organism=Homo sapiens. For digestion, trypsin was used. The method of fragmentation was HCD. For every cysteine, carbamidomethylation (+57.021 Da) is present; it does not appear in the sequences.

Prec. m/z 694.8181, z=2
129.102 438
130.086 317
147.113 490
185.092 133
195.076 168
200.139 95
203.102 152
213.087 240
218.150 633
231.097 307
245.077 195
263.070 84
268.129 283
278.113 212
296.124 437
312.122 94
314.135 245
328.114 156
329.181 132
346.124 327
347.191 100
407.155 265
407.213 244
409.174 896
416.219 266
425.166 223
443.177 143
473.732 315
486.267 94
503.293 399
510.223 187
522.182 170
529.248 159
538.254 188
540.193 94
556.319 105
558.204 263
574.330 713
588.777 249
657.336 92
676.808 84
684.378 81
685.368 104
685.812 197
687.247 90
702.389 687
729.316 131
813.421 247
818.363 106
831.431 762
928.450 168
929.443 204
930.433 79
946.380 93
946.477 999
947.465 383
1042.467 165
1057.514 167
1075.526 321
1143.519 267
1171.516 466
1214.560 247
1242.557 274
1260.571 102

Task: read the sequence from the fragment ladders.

The 2+ precursor ion, m/z 694.8181, has neutral mass 1387.622 Da.

y fragments, read from the C-terminus, starting with one water and one proton (19.018):
y1 147.113: +128.095 = K
y2 218.150: +71.037 = A
y3 347.191: +129.041 = E
y4 503.293: +156.102 = R
y5 574.330: +71.037 = A
y6 702.389: +128.059 = Q
y7 831.431: +129.042 = E
Interval from the last y ion to the full peptide (MH+): 557.20 = unidentified residues

Beginning at a proton (1.007), read the b ions from the N-terminus:
b2 213.087: +212.080 = possibly D + P
b3 314.135: +101.048 = T
b4 443.177: +129.042 = E
b5 558.204: +115.027 = D
b6 687.247: +129.043 = E

These singly charged ions give only part of the sequence: <212.080>TEDEQAREAK.

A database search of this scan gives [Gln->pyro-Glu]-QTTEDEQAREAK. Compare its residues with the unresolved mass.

[Gln->pyro-Glu]-QT accounts for the 212.080 gap (calc. 212.080).
Calculated mass 1387.622 Da; observed 1387.622 Da.

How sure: 0.99
Fragment matches:
129.102: y1-H2O
130.086: y1-NH3
147.113: y1
185.092: a2
195.076: b2-H2O
200.139: y2-H2O
203.102: int(TT)
213.087: b2
218.150: y2
231.097: int(TE)
245.077: int(ED)
296.124: b3-H2O
314.135: b3
328.114: int(TED-H2O)
329.181: y3-H2O
346.124: int(TED)
347.191: y3
407.213: y7-H2O²⁺
416.219: y7²⁺
425.166: b4-H2O
443.177: b4
473.732: y8²⁺
486.267: y4-NH3
503.293: y4
529.248: y9-H2O²⁺
538.254: y9²⁺
540.193: b5-H2O
556.319: y5-H2O
558.204: b5
574.330: y5
588.777: y10²⁺
684.378: y6-H2O
685.368: y6-NH3
685.812: parent-H2O²⁺
687.247: b6
702.389: y6
813.421: y7-H2O
831.431: y7
928.450: y8-H2O
1260.571: y11-NH3